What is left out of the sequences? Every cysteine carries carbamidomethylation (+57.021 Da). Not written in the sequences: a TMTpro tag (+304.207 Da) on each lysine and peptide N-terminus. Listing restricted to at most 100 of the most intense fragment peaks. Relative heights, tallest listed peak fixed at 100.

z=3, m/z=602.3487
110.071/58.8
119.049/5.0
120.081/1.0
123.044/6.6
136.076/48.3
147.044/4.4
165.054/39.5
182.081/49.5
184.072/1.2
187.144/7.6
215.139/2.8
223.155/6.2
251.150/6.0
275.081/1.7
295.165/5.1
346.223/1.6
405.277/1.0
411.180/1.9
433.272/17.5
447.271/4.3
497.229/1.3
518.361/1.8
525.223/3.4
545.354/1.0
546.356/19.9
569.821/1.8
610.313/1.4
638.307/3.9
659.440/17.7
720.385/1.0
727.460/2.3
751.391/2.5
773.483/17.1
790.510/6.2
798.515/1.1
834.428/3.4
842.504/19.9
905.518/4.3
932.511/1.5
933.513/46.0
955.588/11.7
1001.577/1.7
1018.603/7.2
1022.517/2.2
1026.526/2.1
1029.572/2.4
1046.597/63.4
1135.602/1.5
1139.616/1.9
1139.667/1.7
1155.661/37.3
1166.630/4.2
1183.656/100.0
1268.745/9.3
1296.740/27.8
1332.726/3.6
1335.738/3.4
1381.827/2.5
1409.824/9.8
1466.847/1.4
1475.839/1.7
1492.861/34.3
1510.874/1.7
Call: QLLNCLHIITLY
How sure: 0.99
PTMs: only the fixed ones
Cleavages seen: 11 of 11
Cleavage: one end was not made by the enzyme
Residues whose order the peaks leave open: none
What each peak is: 110.07 imm(H) | 136.08 imm(Y) | 182.08 y1 | 187.14 int. IT-CO | 215.14 int. IT | 223.16 int. LH-CO | 251.15 int. LH | 275.08 int. NC | 295.17 y2 | 405.28 a1 | 411.18 int. CLH | 433.27 b1 | 518.36 a2 | 525.22 int. NCLH | 546.36 b2 | 659.44 b3 | 773.48 b4 | 905.52 a5 | 933.51 b5 | 1018.60 a6 | 1029.57 b6-NH3 | 1046.60 b6 | 1155.66 a7 | 1166.63 b7-NH3 | 1183.66 b7 | 1268.75 a8 | 1296.74 b8 | 1381.83 a9 | 1409.82 b9 | 1492.86 b10-H2O | 1510.87 b10

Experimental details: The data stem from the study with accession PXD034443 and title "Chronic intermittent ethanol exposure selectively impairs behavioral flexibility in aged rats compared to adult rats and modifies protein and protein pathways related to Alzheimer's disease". The sample analysed here came from Rattus norvegicus. The sample: material: hippocampus; time: aged (70 weeks old at start); tmt mix: ethanol gavage and water gavage rats; fraction: 21. Enzymatic digestion was performed using trypsin. The instrument in this experiment was Q Exactive HF.